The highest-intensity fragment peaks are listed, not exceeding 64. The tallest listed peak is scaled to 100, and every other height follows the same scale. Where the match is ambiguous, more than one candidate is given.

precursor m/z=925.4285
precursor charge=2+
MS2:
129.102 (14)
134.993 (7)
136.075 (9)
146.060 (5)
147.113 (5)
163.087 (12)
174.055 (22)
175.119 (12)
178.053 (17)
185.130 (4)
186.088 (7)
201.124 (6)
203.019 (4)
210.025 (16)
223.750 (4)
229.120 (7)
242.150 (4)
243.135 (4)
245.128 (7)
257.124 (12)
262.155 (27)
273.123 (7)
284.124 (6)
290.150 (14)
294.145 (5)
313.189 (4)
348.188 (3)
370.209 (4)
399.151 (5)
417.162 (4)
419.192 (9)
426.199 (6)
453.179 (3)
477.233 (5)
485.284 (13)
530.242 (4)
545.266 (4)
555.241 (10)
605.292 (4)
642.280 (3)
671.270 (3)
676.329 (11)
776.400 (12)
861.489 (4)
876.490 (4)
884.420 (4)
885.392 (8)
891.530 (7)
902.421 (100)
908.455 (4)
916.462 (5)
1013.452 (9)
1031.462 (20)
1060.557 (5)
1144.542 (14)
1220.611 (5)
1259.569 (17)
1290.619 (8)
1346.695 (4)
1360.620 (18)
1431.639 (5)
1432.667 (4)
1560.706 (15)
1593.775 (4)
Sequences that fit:
1) W[Trp->Kynurenin]VEATDLEPEAQESNK 90%
Mods: oxidation to kynurenine on W1 | Calculated monoisotopic mass: 1848.8378 Da | Share of listed intensity explained: 57% | Bonds covered: 12 of 15 | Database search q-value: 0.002 | Source protein: CTP synthase 1 (URA7, P28274) | Protein positions: 341-356 | Taxon: Saccharomyces cerevisiae | Measured neutral mass: 1848.842 Da
Fragment annotation: 902.421: y8+ | 262.155: a2+ | 1031.462: y9+ | 1360.620: y12+ | 1259.569: y11+ | 1560.706: y14+ | 1144.542: y10+ | 129.102: y1-H2O+ | 290.150: b2+ | 163.087: a1+ | 676.329: y6+ | 555.241: int(PEAQE) | 1013.452: y9-H2O+ | 419.192: b3+ | 885.392: y8-NH3+ | 229.120: int(VE) | 426.199: int(PEAQ) | 201.124: int(VE-CO) | 477.233: y4+ | 147.113: y1+ | 243.135: int(LE) | 605.292: y5+ | 884.420: y8-H2O+ | 417.162: int(EATD) | 348.188: y3+

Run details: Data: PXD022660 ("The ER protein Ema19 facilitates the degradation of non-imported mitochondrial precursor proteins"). Species listed for the study: Chlamydomonas reinhardtii and Saccharomyces cerevisiae. enzyme=trypsin. Measured on Q Exactive HF. Note that fragments of known charge are reported as if singly charged.